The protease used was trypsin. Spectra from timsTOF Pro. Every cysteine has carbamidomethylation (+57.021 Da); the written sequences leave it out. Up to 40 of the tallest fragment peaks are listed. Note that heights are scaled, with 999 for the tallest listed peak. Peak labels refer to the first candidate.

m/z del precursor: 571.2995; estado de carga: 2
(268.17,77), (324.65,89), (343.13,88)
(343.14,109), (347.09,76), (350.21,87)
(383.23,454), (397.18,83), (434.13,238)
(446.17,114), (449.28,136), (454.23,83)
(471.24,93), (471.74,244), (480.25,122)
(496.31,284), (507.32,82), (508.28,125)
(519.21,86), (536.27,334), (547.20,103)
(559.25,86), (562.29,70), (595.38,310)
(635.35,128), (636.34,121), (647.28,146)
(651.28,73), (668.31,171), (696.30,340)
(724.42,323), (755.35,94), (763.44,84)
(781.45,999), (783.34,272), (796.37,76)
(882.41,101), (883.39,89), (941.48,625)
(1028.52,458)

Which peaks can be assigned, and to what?
383.23 (y(3) +HVK), 496.31 (y(4) +I), 595.38 (y(5) +V), 724.42 (y(6) +E), 781.45 (y(7) +G), 941.48 (y(8) +C), 471.24 (y(8)++), 1028.52 (y(9) +S), 547.20 (b(5)), 763.44 (y(7)-H2O), 343.14 (b(3)-H2O), 562.29 (parent-H2O++), 434.13 (internal-SCGE), 446.17 (internal-CGEV), 449.28 (internal-VIHV)

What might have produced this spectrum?
LSCGEVIHVK
Confidence in the match: 0.99

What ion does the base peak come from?
m/z 781.45 is assigned as y(7), that is, the last 7 residues (GEVIHVK), charge 1+.

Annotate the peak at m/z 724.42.
m/z 724.42 is due to y(6), that is, the last 6 residues (EVIHVK), charge 1+.